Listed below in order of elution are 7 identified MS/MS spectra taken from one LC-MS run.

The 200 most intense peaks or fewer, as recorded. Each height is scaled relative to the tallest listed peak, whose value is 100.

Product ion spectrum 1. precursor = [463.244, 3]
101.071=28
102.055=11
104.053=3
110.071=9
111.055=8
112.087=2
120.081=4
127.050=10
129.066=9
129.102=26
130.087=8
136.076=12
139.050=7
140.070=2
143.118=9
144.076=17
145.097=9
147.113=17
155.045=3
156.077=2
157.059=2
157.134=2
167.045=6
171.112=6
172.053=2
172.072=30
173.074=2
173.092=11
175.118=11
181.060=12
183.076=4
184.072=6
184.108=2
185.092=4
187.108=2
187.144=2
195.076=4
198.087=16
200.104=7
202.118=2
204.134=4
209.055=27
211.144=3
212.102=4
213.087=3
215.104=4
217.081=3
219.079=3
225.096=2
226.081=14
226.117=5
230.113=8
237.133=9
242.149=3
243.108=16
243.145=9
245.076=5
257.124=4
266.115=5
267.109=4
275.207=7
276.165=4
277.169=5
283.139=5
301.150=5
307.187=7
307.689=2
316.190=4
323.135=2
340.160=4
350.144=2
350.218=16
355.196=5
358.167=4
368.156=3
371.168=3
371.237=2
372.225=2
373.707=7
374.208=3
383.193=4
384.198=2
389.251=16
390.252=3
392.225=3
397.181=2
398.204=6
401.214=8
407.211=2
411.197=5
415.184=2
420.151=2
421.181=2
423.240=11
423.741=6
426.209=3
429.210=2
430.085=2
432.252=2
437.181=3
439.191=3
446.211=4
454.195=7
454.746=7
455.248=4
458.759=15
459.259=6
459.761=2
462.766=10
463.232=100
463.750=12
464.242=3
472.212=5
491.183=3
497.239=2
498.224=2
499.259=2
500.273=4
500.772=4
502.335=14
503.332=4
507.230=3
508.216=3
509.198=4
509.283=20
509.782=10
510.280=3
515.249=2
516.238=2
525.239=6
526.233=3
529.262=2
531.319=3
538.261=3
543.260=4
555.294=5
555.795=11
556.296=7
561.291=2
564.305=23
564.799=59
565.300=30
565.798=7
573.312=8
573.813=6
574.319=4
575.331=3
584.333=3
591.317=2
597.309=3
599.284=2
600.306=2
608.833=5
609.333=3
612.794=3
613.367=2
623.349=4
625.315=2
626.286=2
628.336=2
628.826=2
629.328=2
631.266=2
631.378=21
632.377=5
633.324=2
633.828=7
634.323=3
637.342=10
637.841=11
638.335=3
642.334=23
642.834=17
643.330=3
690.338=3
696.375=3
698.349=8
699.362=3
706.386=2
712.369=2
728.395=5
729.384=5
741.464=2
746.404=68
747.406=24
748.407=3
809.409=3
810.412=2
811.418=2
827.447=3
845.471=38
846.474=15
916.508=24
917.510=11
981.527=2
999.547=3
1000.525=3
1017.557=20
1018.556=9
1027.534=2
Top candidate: NGAQTAVDEINKK
Confidence in the match: very high
Other contenders: none close
Chemical formula: C57H98N18O22 | Observed mass: 1386.710 Da | Stretches of unproven order: none
What each peak is: imm(Q) = 101.07, imm(E) = 102.06, y1-18 = 129.10, y1-17 = 130.09, int(AV-28) = 143.12, a2 = 144.08, int(TA-28) = 145.10, y1 = 147.11, b2-17 = 155.05, int(AV) = 171.11, b2 = 172.07, b2 M+1 = 173.07, int(TA) = 173.09, int(VD-28) = 187.11, int(AQ) = 200.10, int(QT-28) = 202.12, int(QT-18) = 212.10, int(VD) = 215.10, int(DE-28) = 217.08, b3-18 = 225.10, b3-17 = 226.08, int(QT) = 230.11, b3 = 243.11, int(NK) = 243.15, int(DE) = 245.08, int(GAQ) = 257.12, y2 = 275.21, int(AQT-18) = 283.14, int(AQT) = 301.15, y5-18^2 = 307.19, y5-18^2 M+1 = 307.69, y5^2 = 316.19, b4 = 371.17, y3-17 = 372.23, y6^2 = 373.71, y6^2 M+1 = 374.21, y3 = 389.25, y3 M+1 = 390.25, int(AVDE) = 415.18, y7^2 = 423.24, y7^2 M+1 = 423.74, y8^2 = 458.76, y8^2 M+1 = 459.26, y8^2 M+2 = 459.76, b5 = 472.21, y9-18^2 = 500.27, y9-18^2 M+1 = 500.77, y4 = 502.34, y9^2 = 509.28, y9^2 M+1 = 509.78, b6-18 = 525.24, y10-18^2 = 564.31, y10-17^2 = 564.80, y10-17^2 M+1 = 565.30, y10-17^2 M+2 = 565.80, y10^2 = 573.31, y10^2 M+1 = 573.81, y10^2 M+2 = 574.32, y11^2 = 608.83, y11^2 M+1 = 609.33, b12-17^2 = 612.79, y5-18 = 613.37, y12-18^2 = 628.34, y12-17^2 = 628.83, y12-17^2 M+1 = 629.33, y5 = 631.38, y5 M+1 = 632.38, y12^2 = 637.34, y12^2 M+1 = 637.84, y6-18 = 728.40, y6-17 = 729.38, y6 = 746.40, y6 M+1 = 747.41, y6 M+2 = 748.41, y7 = 845.47, y7 M+1 = 846.47, y8 = 916.51, y8 M+1 = 917.51, y9-18 = 999.55, y9-17 = 1000.53, y9 = 1017.56, y9 M+1 = 1018.56
Probably co-isolated: GARPAGSVEEAVSR, charge 3, m/z 462.57; its peaks: b2 = 129.07, y1 = 175.12, b6 = 510.28, b7 = 597.31, y6 = 690.34, b8 = 696.38

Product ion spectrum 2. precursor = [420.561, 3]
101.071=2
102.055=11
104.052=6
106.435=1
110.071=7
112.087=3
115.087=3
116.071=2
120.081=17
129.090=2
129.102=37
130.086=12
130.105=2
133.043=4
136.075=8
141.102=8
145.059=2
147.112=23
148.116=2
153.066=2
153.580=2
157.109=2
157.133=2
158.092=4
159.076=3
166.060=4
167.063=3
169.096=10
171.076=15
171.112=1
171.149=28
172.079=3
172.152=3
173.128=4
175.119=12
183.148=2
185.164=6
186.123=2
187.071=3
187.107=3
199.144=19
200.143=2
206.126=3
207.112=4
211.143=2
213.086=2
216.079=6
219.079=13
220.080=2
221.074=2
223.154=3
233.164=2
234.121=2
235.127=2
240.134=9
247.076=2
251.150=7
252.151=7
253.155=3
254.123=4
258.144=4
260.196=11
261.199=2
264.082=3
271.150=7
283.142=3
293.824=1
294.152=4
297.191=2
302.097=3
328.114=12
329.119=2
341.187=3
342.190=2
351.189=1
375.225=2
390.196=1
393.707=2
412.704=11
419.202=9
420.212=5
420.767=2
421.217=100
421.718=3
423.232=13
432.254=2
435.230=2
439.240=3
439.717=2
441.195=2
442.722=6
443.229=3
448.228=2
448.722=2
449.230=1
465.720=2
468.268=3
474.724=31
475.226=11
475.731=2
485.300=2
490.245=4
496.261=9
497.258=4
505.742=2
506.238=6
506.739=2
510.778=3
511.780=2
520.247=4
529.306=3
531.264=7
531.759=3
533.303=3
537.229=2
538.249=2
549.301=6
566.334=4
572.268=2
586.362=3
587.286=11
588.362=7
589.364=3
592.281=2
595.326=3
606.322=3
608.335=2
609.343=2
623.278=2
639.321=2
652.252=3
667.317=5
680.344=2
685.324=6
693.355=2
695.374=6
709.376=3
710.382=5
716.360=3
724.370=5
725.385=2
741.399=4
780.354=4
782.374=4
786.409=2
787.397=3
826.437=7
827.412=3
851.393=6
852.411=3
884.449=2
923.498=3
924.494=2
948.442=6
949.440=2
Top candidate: VVIPAKDM[Oxidation]QDK
Confidence in the match: very high
Other contenders: none close
Chemical formula: C54H94N14O18S | Observed mass: 1258.661 Da | Stretches of unproven order: Q9-D10
What each peak is: imm(Q) = 101.07, imm(M) = 104.05, y1-18 = 129.10, y1-17 = 130.09, y1-18 M+1 = 130.11, y1 = 147.11, y1 M+1 = 148.12, a2 = 171.15, a2 M+1 = 172.15, b2 = 199.14, int(PAK) = 297.19, y3 = 390.20, y8-64^2 = 442.72, y8-18^2 = 465.72, y8^2 = 474.72, y8^2 M+1 = 475.23, y8^2 M+2 = 475.73, y9^2 = 531.26, y4 = 537.23, y5 = 652.25, y6 = 780.35, y7-64 = 787.40, y7 = 851.39, y8-64 = 884.45, y8 = 948.44, y8 M+1 = 949.44
Probably co-isolated: NRPAGVEKPAAPDDLK, charge 4, m/z 420.23; its peaks: y2 = 260.20, b2 = 271.15, y3 = 375.23, b4 = 439.24, b5 = 496.26, b6 = 595.33, b7 = 724.37

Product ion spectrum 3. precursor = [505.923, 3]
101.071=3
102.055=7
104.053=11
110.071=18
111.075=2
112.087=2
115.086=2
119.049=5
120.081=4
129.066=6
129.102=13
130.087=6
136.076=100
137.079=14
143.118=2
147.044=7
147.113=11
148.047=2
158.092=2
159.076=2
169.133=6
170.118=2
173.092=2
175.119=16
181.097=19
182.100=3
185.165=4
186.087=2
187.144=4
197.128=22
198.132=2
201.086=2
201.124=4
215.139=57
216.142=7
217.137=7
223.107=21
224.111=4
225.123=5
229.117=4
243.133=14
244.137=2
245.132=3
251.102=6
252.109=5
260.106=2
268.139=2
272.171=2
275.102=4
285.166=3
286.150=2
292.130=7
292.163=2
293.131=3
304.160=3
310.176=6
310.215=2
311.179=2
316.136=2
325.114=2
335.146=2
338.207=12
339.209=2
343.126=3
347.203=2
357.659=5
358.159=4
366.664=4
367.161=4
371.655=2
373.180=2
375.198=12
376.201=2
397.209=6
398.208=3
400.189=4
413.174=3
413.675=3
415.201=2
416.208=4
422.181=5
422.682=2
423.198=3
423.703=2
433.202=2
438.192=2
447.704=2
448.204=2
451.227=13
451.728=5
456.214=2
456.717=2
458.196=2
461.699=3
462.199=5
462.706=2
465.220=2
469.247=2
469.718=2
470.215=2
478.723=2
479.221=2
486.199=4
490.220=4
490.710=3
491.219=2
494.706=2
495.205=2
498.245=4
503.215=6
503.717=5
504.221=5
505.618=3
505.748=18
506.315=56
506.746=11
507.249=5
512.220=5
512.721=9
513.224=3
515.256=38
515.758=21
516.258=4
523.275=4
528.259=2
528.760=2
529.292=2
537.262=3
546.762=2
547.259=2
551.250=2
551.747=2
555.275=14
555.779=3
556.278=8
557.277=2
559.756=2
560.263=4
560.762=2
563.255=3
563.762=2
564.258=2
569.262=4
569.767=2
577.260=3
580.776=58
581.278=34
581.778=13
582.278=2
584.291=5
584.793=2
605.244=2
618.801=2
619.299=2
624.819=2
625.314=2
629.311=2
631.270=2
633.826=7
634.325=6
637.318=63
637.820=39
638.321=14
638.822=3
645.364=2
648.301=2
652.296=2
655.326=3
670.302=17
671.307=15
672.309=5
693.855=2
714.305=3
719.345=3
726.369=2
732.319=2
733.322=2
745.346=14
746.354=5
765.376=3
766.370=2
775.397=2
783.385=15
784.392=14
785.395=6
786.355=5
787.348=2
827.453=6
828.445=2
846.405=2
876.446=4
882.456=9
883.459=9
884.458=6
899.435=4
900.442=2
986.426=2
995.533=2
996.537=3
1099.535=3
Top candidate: EILMQRPASDAER
Confidence in the match: very high
Other contenders: none close
Chemical formula: C62H106N20O22S | Observed mass: 1514.747 Da | Stretches of unproven order: P7-A8
What each peak is: imm(Q) = 101.07, a1 = 102.06, imm(M) = 104.05, imm(R-17) = 112.09, y1-17 = 158.09, y1 = 175.12, a2 = 215.14, a2 M+1 = 216.14, b2-18 = 225.12, b2 = 243.13, b2 M+1 = 244.14, y2-18 = 286.15, y2 = 304.16, y6-17^2 = 316.14, b3-18 = 338.21, b3-18 M+1 = 339.21, y7^2 = 373.18, y3 = 375.20, y3 M+1 = 376.20, int(MQR) = 416.21, y8^2 = 451.23, y8^2 M+1 = 451.73, b4-18 = 469.25, y4 = 490.22, y9^2 = 515.26, y9^2 M+1 = 515.76, y9^2 M+2 = 516.26, int(LMQR) = 529.29, y5 = 577.26, y10^2 = 580.78, y10^2 M+1 = 581.28, y10^2 M+2 = 581.78, y10^2 M+3 = 582.28, y6-17 = 631.27, y11^2 = 637.32, y11^2 M+1 = 637.82, y11^2 M+2 = 638.32, y11^2 M+3 = 638.82, y12^2 = 693.86, y7 = 745.35, y7 M+1 = 746.35
Probably co-isolated: YQGGHNAGHTLVIDGTSYK, charge 4, m/z 505.25; its peaks: y1 = 147.11, b2 = 292.13, y2 = 310.18, y3 = 397.21, y5 = 555.28, y6 = 670.30, y7 = 783.39, y8 = 882.46, y9 = 995.53

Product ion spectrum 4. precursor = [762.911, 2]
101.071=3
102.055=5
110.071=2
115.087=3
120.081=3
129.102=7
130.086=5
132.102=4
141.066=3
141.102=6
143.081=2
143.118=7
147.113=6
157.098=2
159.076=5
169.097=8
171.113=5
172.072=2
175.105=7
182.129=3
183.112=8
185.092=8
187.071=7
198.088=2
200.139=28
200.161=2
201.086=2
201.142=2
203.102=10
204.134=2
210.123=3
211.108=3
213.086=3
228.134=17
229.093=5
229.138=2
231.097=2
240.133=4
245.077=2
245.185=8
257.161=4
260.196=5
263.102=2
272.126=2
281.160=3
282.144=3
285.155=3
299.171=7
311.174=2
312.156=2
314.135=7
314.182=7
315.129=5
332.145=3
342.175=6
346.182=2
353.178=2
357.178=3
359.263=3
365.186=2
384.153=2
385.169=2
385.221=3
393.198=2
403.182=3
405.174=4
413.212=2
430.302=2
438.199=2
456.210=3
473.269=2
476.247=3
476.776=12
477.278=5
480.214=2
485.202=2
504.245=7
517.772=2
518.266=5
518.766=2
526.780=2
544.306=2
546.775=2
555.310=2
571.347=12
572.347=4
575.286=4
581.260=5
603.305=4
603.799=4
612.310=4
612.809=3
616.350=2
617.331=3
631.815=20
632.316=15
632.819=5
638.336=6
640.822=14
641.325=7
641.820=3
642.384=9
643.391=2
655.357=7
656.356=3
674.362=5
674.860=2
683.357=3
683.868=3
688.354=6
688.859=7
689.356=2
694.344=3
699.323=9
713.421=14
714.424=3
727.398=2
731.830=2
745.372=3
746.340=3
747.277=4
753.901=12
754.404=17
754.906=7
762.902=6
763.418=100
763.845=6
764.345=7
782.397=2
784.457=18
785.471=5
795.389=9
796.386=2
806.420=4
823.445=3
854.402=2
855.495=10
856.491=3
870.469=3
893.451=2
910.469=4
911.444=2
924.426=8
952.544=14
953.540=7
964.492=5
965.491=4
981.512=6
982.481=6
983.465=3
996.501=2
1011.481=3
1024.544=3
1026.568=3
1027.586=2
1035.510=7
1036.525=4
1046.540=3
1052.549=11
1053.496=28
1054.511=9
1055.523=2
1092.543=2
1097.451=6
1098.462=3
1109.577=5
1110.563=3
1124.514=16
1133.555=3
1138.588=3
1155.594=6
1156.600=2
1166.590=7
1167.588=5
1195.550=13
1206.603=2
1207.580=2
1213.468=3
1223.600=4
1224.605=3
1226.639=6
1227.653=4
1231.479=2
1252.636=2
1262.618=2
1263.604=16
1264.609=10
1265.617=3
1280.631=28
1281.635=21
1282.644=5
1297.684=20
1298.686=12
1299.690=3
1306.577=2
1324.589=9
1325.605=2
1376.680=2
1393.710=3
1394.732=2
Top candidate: QVAAERPASAAGGGGII
Confidence in the match: very high
Other contenders: none close
Chemical formula: C64H109N21O22 | Observed mass: 1523.807 Da | Stretches of unproven order: Q1-V2, A4-E5, P7-A8
What each peak is: a1 = 101.07, imm(E) = 102.06, int(AA-28) = 115.09, y1 = 132.10, int(AS-18) = 141.07, int(PA-28) = 141.10, int(AA) = 143.08, int(VA-28) = 143.12, int(AS) = 159.08, int(PA) = 169.10, int(VA) = 171.11, int(GGG) = 172.07, a2 = 200.14, int(AE) = 201.09, a2 M+1 = 201.14, b2-18 = 210.12, b2-17 = 211.11, b2 = 228.13, int(GGGG) = 229.09, b2 M+1 = 229.14, y2 = 245.19, int(AAE) = 272.13, b3-18 = 281.16, b3-17 = 282.14, int(GGGI) = 285.16, b3 = 299.17, b4-17 = 353.18, y6 = 473.27, b11-18^2 = 517.77, b11-17^2 = 518.27, b11-17^2 M+1 = 518.77, b11^2 = 526.78, y7 = 544.31, b12-17^2 = 546.78, b13-17^2 = 575.29, b14-18^2 = 603.31, b14^2 = 612.31, b14^2 M+1 = 612.81, b15-18^2 = 631.82, b15-18^2 M+1 = 632.32, b15-18^2 M+2 = 632.82, b15^2 = 640.82, b15^2 M+1 = 641.33, b6 = 655.36, b6 M+1 = 656.36, b16-18^2 = 688.35, b16-18^2 M+1 = 688.86, b16-18^2 M+2 = 689.36, p-18^2 = 753.90, p-17^2 = 754.40, p-17^2 M+1 = 754.91, b8-17 = 806.42, b8 = 823.45, y11 = 870.47, b9-17 = 893.45, b9 = 910.47, b10-17 = 964.49, b10-17 M+1 = 965.49, b10 = 981.51, y12 = 1026.57, b11-17 = 1035.51, b11 = 1052.55, b12-17 = 1092.54, b12 = 1109.58, y13-17 = 1138.59, b13 = 1166.59, b13 M+1 = 1167.59, b14 = 1223.60, b14 M+1 = 1224.61, y14 = 1226.64, y14 M+1 = 1227.65, a15 = 1252.64, b15-18 = 1262.62, b15-17 = 1263.60, b15-17 M+1 = 1264.61, b15-17 M+2 = 1265.62, b15 = 1280.63, b15 M+1 = 1281.64, b15 M+2 = 1282.64, y15 = 1297.68, y15 M+1 = 1298.69, y15 M+2 = 1299.69, b16-17 = 1376.68, b16 = 1393.71
Probably co-isolated: TTEAAEETLTDSMK, charge 2, m/z 763.85; its peaks: y1 = 147.11, b2 = 203.10, b3 = 332.15, y3 = 365.19, b4 = 403.18, y4 = 480.21, y5 = 581.26, y6 = 694.34, y7 = 795.39, y10 = 1124.51, y11 = 1195.55, y12 = 1324.59

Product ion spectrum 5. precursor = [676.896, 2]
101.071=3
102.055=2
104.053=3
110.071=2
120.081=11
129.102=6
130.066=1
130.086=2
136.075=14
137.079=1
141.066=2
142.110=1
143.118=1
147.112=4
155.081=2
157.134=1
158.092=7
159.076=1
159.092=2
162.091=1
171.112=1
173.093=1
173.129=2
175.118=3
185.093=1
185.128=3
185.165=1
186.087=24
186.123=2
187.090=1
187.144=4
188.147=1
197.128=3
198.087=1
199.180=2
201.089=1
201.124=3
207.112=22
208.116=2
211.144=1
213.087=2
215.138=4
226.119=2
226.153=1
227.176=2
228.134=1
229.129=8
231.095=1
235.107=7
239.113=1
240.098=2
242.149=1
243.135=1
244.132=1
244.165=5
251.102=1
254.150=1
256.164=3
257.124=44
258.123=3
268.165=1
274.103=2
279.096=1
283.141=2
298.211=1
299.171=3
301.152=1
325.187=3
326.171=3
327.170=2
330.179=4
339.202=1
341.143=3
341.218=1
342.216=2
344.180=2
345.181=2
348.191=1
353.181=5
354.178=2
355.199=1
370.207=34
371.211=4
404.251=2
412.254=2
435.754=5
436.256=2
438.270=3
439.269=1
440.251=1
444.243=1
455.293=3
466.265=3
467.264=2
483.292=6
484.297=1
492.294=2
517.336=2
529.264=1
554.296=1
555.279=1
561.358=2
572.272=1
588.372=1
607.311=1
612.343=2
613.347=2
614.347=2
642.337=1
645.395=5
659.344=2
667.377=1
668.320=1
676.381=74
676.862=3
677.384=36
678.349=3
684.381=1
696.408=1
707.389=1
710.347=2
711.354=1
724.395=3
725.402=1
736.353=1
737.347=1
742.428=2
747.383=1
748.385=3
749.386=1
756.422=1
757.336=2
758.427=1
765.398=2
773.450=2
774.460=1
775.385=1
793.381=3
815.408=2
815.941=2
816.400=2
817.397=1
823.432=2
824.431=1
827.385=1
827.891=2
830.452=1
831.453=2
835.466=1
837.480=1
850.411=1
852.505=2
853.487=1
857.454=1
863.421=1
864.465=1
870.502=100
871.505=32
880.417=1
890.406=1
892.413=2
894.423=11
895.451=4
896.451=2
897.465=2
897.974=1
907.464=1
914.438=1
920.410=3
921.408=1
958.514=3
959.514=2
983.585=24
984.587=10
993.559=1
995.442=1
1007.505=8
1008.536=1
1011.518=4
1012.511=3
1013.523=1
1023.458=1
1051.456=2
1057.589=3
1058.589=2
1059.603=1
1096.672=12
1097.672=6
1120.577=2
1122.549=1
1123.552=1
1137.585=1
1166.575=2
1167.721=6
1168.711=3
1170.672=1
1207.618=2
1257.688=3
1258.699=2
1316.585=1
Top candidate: NAALLPQGALSGLK
Confidence in the match: very high
Other contenders: none close
Chemical formula: C60H105N17O18 | Observed mass: 1351.777 Da | Stretches of unproven order: N1-A2, S11-L13
What each peak is: imm(Q) = 101.07, y1-18 = 129.10, y1-17 = 130.09, int(GL-28) = 143.12, y1 = 147.11, int(AL-28) = 157.13, a2 = 158.09, int(GL) = 171.11, int(LS-28) = 173.13, int(AL) = 185.13, b2 = 186.09, b2 M+1 = 187.09, int(LL-28) = 199.18, int(LS) = 201.12, int(LP) = 211.14, int(PQ) = 226.12, int(LL) = 227.18, a3 = 229.13, b3-18 = 239.11, b3-17 = 240.10, int(GAL) = 242.15, int(AAL) = 256.16, b3 = 257.12, int(PQG) = 283.14, int(ALL) = 298.21, int(LPQ) = 339.20, a4 = 342.22, b4-17 = 353.18, int(PQGA) = 354.18, b4 = 370.21, b4 M+1 = 371.21, y4 = 404.25, y9^2 = 435.75, y9^2 M+1 = 436.26, a5 = 455.29, b5-17 = 466.27, b5-17 M+1 = 467.26, b5 = 483.29, b5 M+1 = 484.30, y10^2 = 492.29, y5 = 517.34, int(PQGALS) = 554.30, y6 = 588.37, y7 = 645.40, y8-17 = 756.42, y8 = 773.45, y8 M+1 = 774.46, y9 = 870.50, y9 M+1 = 871.51, y10 = 983.59, y10 M+1 = 984.59, y11 = 1096.67, y11 M+1 = 1097.67
Probably co-isolated: FSILTDAYAEPK, charge 2, m/z 677.85; its peaks: b2 = 235.11, y2 = 244.17, b3 = 348.19, y4 = 444.24, y5 = 607.31, b7 = 748.39, y8 = 894.42, y9 = 1007.51, y11 = 1207.62

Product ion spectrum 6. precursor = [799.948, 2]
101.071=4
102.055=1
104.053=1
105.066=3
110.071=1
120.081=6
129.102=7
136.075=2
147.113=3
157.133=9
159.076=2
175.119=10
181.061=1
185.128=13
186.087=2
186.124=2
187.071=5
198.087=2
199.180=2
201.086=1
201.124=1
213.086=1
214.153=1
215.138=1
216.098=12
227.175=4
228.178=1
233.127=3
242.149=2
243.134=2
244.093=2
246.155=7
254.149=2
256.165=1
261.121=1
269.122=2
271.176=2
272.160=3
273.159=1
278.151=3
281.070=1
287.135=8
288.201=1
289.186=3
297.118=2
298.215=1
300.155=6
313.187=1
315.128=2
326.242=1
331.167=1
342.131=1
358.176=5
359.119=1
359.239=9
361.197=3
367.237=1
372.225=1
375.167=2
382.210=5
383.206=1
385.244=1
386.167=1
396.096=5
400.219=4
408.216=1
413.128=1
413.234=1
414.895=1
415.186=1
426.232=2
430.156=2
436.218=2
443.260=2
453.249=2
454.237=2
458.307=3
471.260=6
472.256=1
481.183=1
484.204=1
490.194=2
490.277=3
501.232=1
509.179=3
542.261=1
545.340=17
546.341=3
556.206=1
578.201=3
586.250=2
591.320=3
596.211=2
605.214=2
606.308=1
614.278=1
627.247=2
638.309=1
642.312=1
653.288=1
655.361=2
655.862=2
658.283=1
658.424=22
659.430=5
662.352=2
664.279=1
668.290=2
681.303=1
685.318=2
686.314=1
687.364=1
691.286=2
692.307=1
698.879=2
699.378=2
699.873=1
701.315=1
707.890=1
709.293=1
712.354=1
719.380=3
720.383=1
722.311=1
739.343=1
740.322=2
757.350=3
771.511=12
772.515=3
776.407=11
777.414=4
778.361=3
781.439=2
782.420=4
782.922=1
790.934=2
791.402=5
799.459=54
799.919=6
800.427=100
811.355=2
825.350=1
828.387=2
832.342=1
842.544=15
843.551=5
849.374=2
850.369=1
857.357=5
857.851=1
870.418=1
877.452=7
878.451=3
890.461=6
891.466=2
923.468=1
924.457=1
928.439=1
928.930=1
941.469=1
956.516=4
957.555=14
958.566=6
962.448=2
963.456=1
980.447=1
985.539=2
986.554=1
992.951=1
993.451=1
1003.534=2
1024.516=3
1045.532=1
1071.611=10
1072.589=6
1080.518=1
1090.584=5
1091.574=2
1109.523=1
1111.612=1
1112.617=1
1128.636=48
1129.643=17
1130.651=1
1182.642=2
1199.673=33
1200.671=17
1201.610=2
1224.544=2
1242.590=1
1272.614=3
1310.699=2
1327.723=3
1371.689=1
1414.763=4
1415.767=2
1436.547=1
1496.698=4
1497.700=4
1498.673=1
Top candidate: LASQAGNDAIISVIAR
Confidence in the match: very high
Other contenders: none close
Chemical formula: C68H119N21O23 | Observed mass: 1597.881 Da | Stretches of unproven order: L1-A2, N7-D8
What each peak is: imm(Q) = 101.07, a2 = 157.13, int(AS) = 159.08, y1 = 175.12, b2 = 185.13, int(DA) = 187.07, int(SQ-18) = 198.09, int(II-28) = 199.18, int(IS) = 201.12, int(SQ) = 216.10, int(II) = 227.18, int(II) M+1 = 228.18, y2 = 246.16, b3-18 = 254.15, int(ASQ-18) = 269.12, b3 = 272.16, int(ASQ) = 287.14, int(DAI) = 300.16, y3 = 359.24, a4 = 372.23, b4-18 = 382.21, int(AIIS) = 385.24, b4 = 400.22, a5 = 443.26, b5-18 = 453.25, y4 = 458.31, b5 = 471.26, y5 = 545.34, y5 M+1 = 546.34, y13-18^2 = 655.36, y13-18^2 M+1 = 655.86, y6 = 658.42, y6 M+1 = 659.43, y14-18^2 = 698.88, y14-17^2 = 699.38, y14^2 = 707.89, b8-18 = 739.34, b8-17 = 740.32, b8 = 757.35, y7 = 771.51, y7 M+1 = 772.52, p-18^2 = 790.93, b9-17 = 811.36, b9 = 828.39, y8 = 842.54, y8 M+1 = 843.55, b10 = 941.47, y10 = 1071.61, y11-17 = 1111.61, y11-17 M+1 = 1112.62, y11 = 1128.64, y11 M+1 = 1129.64, y11 M+2 = 1130.65, y12-17 = 1182.64, y12 = 1199.67, y12 M+1 = 1200.67, y13-17 = 1310.70, y13 = 1327.72, y14 = 1414.76, y14 M+1 = 1415.77

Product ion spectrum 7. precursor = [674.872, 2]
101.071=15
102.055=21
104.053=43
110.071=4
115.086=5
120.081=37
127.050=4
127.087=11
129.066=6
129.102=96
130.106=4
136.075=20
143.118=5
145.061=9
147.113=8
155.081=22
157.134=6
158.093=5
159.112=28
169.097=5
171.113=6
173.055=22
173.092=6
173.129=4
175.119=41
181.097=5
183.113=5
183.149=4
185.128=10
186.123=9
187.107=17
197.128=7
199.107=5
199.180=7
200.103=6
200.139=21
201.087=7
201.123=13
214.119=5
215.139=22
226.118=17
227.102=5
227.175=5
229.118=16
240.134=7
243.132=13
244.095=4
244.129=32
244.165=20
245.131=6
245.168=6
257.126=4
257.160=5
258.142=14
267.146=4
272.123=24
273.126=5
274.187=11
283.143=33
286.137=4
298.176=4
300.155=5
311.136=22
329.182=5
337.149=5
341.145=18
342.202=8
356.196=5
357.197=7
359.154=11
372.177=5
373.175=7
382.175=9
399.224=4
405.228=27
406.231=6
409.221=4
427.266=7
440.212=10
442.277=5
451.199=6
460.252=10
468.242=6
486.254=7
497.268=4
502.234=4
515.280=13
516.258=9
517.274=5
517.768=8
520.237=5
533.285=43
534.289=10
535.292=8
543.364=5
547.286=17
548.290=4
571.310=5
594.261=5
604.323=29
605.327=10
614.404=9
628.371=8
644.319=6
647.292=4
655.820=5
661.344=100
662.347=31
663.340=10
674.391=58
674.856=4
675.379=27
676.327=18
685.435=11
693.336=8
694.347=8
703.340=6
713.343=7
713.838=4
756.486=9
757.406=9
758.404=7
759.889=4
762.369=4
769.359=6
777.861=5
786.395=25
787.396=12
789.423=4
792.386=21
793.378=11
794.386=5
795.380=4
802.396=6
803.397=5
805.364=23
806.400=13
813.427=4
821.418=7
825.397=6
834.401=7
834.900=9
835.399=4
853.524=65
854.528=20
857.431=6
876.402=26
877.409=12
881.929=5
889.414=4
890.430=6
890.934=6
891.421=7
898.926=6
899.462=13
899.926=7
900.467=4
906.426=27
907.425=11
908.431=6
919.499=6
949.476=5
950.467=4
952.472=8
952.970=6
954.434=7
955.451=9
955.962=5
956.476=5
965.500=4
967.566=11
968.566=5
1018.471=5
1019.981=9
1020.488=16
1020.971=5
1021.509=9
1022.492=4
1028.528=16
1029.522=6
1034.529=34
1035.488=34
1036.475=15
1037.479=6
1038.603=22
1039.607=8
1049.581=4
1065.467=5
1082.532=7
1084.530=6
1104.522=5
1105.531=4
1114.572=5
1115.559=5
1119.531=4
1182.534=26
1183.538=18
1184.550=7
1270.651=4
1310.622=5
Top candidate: YFANPAAAIAALR
Confidence in the match: very high
Other contenders: none close
Chemical formula: C63H97N17O16 | Observed mass: 1347.729 Da | Stretches of unproven order: Y1-F2, P5-A6, I9-L12
What each peak is: imm(F) = 120.08, imm(Y) = 136.08, y1-17 = 158.09, y1 = 175.12, a2 = 283.14, b2 = 311.14, b3 = 382.18, y9^2 = 427.27, y5 = 543.36, y7 = 685.44, y9 = 853.52, y9 M+1 = 854.53, y10 = 967.57, y10 M+1 = 968.57, y11 = 1038.60, y11 M+1 = 1039.61
Probably co-isolated: DGVSVAKEIELEDKFENMGAQMVR, charge 4, m/z 674.58; its peaks: b2 = 173.06, b3 = 272.12, y2 = 274.19, b4 = 359.15, y3 = 405.23, y4 = 533.29, y5 = 604.32, y6 = 661.34, b8 = 786.40, y7 = 792.39, y8 = 906.43, b10 = 1028.53, y10 = 1182.53, b12 = 1270.65

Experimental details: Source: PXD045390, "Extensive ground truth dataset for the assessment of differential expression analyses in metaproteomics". FASP (pure cultures, matrix 1) or S-Trap (matrices 2, 3) lysis and tryptic digestion, C18 desalting; peptides mixed at defined ratios; 1 µg on 75 cm C18 nanoLC, 140 min gradient, Orbitrap Exploris 480 DDA top15. For digestion, trypsin was used. The measurements used Orbitrap Exploris 480 as the mass spectrometer and HCD for fragmentation.